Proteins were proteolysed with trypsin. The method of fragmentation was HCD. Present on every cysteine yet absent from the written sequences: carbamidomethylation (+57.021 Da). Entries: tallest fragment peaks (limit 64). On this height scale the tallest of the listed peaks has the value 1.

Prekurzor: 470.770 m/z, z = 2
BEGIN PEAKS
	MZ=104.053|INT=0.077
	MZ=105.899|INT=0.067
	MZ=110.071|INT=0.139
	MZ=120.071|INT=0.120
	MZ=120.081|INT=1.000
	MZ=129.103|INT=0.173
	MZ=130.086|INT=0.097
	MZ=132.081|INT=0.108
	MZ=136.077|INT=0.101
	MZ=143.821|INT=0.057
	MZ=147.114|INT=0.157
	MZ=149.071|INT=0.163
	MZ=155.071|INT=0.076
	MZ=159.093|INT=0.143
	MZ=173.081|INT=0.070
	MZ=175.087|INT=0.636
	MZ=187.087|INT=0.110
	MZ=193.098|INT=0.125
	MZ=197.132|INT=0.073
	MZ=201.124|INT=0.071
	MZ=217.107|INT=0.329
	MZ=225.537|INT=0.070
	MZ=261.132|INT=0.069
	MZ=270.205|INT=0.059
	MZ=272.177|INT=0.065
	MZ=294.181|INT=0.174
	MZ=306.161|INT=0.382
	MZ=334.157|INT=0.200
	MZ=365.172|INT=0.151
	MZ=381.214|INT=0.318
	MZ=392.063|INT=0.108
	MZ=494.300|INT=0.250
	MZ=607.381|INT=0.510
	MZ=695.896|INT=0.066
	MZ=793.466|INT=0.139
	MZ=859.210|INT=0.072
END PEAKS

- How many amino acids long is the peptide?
  Number of residues: 7.

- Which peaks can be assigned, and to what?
    147.114 y1
  294.181 y2
  381.214 y3
  494.300 y4
  607.381 y5
  793.466 y6
  334.157 b2
  129.103 y1-H2O
  130.086 y1-NH3
  306.161 a2
  201.124 internal-LS
  120.081 immonium F
  159.093 immonium W

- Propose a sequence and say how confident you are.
  FWILSFK - 99%

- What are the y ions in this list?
  y1, y2, y3, y4, y5 and y6.